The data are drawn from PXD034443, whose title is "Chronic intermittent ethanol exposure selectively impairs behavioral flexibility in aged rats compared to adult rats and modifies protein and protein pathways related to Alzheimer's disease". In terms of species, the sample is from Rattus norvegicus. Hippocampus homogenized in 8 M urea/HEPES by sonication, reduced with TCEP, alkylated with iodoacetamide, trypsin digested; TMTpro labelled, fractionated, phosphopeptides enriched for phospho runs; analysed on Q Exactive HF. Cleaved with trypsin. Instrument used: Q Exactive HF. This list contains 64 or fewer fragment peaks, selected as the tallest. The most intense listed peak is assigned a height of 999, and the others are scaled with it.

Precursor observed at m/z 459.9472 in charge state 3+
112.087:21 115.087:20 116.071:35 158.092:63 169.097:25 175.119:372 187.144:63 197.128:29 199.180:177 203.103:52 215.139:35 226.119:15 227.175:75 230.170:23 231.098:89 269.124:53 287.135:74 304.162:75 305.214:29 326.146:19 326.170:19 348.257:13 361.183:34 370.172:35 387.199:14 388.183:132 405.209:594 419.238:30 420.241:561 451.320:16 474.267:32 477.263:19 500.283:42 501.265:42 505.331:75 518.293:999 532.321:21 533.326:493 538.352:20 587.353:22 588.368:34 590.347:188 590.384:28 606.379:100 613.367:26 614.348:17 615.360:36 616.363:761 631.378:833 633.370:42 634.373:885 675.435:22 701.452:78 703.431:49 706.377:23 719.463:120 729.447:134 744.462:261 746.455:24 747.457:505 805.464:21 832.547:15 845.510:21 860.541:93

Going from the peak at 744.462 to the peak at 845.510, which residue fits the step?
The gap is 101.048, which matches threonine (T), residue mass 101.048.

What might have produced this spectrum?
[+304.2071]-DLTLLITER (99%)

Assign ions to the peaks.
{"175.12": "y_1", "304.16": "y_2", "405.21": "y_3", "518.29": "y_4", "631.38": "y_5", "744.46": "y_6", "845.51": "y_7", "420.24": "b_1", "533.33": "b_2", "634.37": "b_3", "747.46": "b_4", "860.54": "b_5", "158.09": "y_1-NH3", "287.14": "y_2-NH3", "387.20": "y_3-H2O", "388.18": "y_3-NH3", "500.28": "y_4-H2O", "501.27": "y_4-NH3", "613.37": "y_5-H2O", "614.35": "y_5-NH3", "616.36": "b_3-H2O", "729.45": "b_4-H2O", "505.33": "a_2", "606.38": "a_3", "719.46": "a_4", "832.55": "a_5", "187.14": "internal-LT-CO", "197.13": "internal-LT-H2O", "199.18": "internal-LL-CO", "203.10": "internal-TE-CO", "215.14": "internal-LT", "227.18": "internal-LL", "231.10": "internal-TE", "112.09": "imm(R-NH3)", "305.21": "tag ion"}

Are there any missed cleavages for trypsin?
Zero.

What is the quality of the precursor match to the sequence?
The calculated m/z is 459.9473, so the error is -0.1 ppm.

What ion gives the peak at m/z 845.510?
The peak at m/z 845.510 belongs to y_7, i.e. the last 7 residues (TLLITER), charge 1+.